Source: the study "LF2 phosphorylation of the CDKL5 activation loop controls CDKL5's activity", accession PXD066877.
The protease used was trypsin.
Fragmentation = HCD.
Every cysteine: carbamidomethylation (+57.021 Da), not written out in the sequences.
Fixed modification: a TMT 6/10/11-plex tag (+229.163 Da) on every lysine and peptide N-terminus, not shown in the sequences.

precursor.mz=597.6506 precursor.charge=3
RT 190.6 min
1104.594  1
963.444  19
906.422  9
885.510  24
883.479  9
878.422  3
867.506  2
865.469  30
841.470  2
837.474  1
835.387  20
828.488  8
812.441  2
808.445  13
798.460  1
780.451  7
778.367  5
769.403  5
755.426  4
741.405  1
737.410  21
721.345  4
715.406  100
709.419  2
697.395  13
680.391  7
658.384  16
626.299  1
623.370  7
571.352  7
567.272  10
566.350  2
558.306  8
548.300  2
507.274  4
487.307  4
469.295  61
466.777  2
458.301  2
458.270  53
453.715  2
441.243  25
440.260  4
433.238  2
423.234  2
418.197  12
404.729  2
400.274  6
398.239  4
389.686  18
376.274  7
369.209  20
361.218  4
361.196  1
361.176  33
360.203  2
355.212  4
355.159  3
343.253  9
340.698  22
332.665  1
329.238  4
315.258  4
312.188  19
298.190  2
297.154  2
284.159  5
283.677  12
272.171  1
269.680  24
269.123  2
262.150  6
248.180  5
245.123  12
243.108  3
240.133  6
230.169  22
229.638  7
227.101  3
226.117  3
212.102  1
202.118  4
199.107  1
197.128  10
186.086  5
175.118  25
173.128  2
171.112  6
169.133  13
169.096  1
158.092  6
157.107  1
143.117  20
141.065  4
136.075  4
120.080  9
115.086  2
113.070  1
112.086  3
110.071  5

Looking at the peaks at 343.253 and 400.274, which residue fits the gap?
The step is 57.021; glycine (G) has residue mass 57.021 and matches it.

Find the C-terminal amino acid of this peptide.
Arginine (R).

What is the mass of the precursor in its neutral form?
1789.930 Da = 3 × (m/z − 1.00728).

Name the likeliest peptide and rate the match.
LGS(ph)PGGGAGIGSIPVSR
Probability: 0.99

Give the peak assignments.
mz,ion
112.09,immonium R-NH3
143.12,internal-GI-CO
157.11,y1-H2O
158.09,y1-NH3
169.13,internal-PV-CO
171.11,internal-GI
175.12,y1
186.09,internal-GGA
197.13,internal-PV
212.10,internal-PGG
229.64,y4(2+)
230.17,tag ion
243.11,internal-GGGA
245.12,y2-NH3
262.15,y2
269.12,internal-PGGG
284.16,internal-PVS
315.26,a1
343.25,b1
361.22,y3
400.27,b2
440.26,y4-H2O
441.24,y4-NH3
458.27,y4
469.30,b3-H3PO4
566.35,b4-H3PO4
567.27,b3
571.35,y5
623.37,b5-H3PO4
658.38,y6
680.39,b6-H3PO4
697.40,y7-H2O
715.41,y7
721.35,b5
737.41,b7-H3PO4
778.37,b6
808.45,b8-H3PO4
828.49,y8
835.39,b7
865.47,b9-H3PO4
867.51,y9-H2O
885.51,y9
906.42,b8
963.44,b9

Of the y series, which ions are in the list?
y1, y2, y3, y4, y5, y6, y7, y8 and y9.

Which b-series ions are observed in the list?
b1, b2, b3, b5, b6, b7, b8 and b9.

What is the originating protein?
Cilia- and flagella-associated protein 69 ARM repeats domain-containing protein (CHLRE_03g168200v5, A0A2K3DWV9), residues 361 to 377.

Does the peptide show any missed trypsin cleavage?
Count: 0.